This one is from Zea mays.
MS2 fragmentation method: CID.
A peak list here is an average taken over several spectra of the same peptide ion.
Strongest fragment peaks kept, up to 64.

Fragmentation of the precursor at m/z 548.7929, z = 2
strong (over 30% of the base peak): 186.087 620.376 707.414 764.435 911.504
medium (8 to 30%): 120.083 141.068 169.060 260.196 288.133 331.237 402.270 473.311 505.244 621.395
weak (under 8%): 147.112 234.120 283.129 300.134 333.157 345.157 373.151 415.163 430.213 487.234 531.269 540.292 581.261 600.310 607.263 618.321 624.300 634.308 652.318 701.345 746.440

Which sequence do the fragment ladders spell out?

The precursor, m/z 548.7929 with charge state 2+, has neutral mass 1095.571 Da.

Beginning at water plus a proton (19.018), read the y ions from the C-terminus:
y1 147.112: +128.094 = K
y2 260.196: +113.084 = L/I
y3 331.237: +71.041 = A
y4 402.270: +71.033 = A
y5 473.311: +71.041 = A
y6 620.376: +147.065 = F
y7 707.414: +87.038 = S
y8 764.435: +57.021 = G
y9 911.504: +147.069 = F
From the end of the y ladder to the whole peptide (MH+): 185.07 = a gap, perhaps A + N, or G + Q

b ions read from the N-terminal end; the starting point is a proton (1.007):
b2 186.087: +185.080 = a gap, perhaps A + N, or G + Q
b3 333.157: +147.070 = F

That gives <185.080>FGSFAAALK; these steps do not settle the rest. Leu and Ile weigh the same, so both are written L.

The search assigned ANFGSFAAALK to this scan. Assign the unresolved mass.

- AN: calculated 185.080, observed 185.080
Peptide mass: 1095.571 Da (calculated).

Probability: 0.99
Interpreted peaks: 120.08 -> imm(F); 147.11 -> y1; 169.06 -> b2-NH3; 186.09 -> b2; 260.20 -> y2; 331.24 -> y3; 333.16 -> b3; 373.15 -> b4-NH3; 402.27 -> y4; 473.31 -> y5; 540.29 -> prec-NH3^2+; 607.26 -> b6-NH3; 620.38 -> y6; 624.30 -> b6; 707.41 -> y7; 746.44 -> y8-H2O; 764.44 -> y8; 911.50 -> y9